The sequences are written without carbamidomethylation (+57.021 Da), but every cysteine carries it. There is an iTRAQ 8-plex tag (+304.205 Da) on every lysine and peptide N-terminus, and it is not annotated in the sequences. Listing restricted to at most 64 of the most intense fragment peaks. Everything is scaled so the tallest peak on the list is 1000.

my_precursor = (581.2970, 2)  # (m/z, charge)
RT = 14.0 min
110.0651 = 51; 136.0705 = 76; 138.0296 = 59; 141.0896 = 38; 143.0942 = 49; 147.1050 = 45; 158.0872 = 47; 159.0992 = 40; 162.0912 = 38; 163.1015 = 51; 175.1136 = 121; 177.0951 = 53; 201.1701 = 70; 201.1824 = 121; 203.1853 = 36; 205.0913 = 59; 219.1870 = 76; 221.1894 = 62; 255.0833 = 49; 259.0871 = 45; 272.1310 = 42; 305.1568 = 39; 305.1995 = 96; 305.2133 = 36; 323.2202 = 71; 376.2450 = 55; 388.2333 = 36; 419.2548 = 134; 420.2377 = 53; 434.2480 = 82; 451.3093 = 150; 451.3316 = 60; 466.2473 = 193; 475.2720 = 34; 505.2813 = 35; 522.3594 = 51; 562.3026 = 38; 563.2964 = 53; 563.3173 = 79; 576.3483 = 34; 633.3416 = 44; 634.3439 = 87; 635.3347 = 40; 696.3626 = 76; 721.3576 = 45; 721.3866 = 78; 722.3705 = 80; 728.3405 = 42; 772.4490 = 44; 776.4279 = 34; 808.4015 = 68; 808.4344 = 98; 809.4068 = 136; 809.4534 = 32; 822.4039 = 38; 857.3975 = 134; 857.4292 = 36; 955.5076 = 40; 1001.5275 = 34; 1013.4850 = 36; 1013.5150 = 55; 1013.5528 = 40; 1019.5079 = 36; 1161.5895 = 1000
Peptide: EFDGSFR
Confidence: moderate, 70%
Explained peaks: [(466.25, "y4"), (728.34, "y6 +FD"), (434.25, "b1 +E"), (696.36, "b3 +FD"), (305.16, "y2-17"), (563.32, "b2-18"), (822.40, "b5-18"), (1161.59, "p"), (305.21, "intact tag")]

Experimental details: Organism: Arachis hypogaea. Experimental condition: run type: fraction series; material: shell; extract: high-pH reversed-phase peptide fraction; itraq channels: mixed treatment conditions. Proteins were subjected to digestion with trypsin. The mass spectrometer was TripleTOF 5600.